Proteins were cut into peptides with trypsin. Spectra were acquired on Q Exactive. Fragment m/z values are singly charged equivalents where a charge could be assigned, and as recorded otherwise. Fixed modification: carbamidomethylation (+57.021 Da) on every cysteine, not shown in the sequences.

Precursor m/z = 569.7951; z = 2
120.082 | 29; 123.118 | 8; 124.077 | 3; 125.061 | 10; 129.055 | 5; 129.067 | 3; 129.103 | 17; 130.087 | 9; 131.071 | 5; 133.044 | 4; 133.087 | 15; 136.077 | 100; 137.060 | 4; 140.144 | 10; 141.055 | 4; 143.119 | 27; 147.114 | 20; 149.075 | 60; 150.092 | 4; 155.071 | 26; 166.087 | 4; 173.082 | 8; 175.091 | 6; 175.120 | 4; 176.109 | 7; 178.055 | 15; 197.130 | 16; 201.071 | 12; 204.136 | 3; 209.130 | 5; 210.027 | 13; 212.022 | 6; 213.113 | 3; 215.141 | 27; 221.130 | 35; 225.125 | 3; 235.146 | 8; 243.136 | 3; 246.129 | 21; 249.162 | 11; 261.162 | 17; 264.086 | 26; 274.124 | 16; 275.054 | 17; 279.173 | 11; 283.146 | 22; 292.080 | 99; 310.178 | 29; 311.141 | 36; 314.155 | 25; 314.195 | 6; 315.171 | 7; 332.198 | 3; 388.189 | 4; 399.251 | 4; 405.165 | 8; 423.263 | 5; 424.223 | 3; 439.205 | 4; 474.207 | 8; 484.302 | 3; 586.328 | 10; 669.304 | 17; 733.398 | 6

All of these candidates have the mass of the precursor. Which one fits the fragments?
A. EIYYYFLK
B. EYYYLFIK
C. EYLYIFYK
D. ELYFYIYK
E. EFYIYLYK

Option D. Matched b and y ions per candidate: 3 for A, 1 for B, 3 for C, 6 for D and 4 for E.

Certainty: 0.99
Peak annotations:
mz,ion
120.082,immonium F
129.103,y1-H2O
130.087,y1-NH3
136.077,immonium Y
147.114,y1
215.141,a2
225.125,b2-H2O
243.136,b2
310.178,y2
388.189,b3-H2O
423.263,y3
424.223,LYF internal
474.207,YFY internal
586.328,y4
733.398,y5